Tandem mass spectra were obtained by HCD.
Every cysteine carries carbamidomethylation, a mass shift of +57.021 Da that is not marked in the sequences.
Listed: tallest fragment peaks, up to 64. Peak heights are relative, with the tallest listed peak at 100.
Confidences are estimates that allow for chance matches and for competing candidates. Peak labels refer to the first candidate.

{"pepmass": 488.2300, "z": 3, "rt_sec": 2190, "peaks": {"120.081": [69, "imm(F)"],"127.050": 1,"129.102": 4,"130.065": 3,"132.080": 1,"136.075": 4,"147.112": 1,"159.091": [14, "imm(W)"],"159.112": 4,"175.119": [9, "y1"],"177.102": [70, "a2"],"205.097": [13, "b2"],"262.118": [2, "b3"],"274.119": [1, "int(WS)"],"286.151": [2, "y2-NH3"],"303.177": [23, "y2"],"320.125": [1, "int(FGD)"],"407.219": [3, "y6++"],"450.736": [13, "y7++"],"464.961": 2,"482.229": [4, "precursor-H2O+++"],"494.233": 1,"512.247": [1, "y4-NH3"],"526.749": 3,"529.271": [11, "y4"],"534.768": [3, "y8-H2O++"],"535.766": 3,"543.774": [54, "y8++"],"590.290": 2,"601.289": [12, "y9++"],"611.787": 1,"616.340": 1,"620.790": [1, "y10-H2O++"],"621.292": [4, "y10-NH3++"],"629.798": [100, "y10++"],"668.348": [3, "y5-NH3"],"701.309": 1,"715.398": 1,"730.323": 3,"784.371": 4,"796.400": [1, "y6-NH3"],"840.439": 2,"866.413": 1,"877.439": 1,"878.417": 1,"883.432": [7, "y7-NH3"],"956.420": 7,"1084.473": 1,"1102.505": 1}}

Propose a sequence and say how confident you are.
GFGDWSQRPEQR, confident, 99%